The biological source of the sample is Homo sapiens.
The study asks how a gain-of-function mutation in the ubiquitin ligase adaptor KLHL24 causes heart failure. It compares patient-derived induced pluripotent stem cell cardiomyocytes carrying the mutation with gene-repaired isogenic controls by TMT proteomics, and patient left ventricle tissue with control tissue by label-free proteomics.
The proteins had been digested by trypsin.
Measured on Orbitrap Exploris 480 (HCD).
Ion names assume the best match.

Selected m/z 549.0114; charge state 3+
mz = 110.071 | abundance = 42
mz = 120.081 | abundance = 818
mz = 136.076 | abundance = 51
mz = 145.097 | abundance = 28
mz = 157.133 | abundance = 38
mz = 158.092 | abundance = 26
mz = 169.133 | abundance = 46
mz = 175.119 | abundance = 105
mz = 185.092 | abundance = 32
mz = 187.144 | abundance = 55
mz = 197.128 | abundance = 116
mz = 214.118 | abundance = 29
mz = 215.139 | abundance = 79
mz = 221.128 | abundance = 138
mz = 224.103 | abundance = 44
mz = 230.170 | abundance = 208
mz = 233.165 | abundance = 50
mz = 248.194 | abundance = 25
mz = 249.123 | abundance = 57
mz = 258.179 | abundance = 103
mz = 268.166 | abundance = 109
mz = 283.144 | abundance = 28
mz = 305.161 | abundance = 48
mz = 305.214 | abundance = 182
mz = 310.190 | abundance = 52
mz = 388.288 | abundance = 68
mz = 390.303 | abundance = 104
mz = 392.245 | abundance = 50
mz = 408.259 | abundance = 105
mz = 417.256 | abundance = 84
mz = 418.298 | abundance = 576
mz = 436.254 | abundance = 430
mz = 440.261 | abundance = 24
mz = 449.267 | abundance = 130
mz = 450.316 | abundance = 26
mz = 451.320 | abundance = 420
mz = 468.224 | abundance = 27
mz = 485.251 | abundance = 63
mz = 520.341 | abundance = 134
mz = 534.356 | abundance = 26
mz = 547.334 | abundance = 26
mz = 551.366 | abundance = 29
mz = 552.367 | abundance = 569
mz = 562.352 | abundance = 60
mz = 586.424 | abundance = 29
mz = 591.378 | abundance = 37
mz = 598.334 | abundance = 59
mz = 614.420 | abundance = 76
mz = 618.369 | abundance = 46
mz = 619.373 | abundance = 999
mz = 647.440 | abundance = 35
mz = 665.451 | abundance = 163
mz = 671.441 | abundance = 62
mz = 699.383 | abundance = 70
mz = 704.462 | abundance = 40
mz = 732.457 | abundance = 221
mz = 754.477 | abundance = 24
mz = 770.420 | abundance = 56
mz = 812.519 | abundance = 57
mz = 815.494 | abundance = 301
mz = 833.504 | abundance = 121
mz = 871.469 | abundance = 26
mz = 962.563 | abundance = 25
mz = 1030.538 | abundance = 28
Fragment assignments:
120.08 → immonium F
187.14 → int. IT-28
197.13 → int. IT-18
215.14 → int. IT
221.13 → int. TF-28
249.12 → int. TF
305.21 → tag ion
392.25 → b1
449.27 → b2
451.32 → y1
520.34 → a3
534.36 → y2-18
552.37 → y2
591.38 → a4
619.37 → b4
647.44 → y3-18
665.45 → y3
704.46 → a5
732.46 → b5
812.52 → y4
815.49 → b6-18
833.50 → b6
962.56 → b7-18
Proposed peptide: (tmtpro)-SGVAITFLTK(tmtpro) - 99%
Modifications: a TMTpro tag on the N-terminus and a TMTpro tag on K10; Elemental formula: C64[13C]14H131N13[15N]4O20; Precursor error: +1.0 ppm; Bond coverage: 8 of 9; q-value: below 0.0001; Protein match: Probable ATP-dependent RNA helicase DDX23 (DDX23, Q9BUQ8); Stretches of unproven order: V3-A4
Likely also present: (tmtpro)-LPVGTTATLYFR/3 at m/z 548.32, with y1 175.12, y3 485.25, y4 598.33, b3 614.42, b4 671.44, y5 699.38, y6 770.42, y7 871.47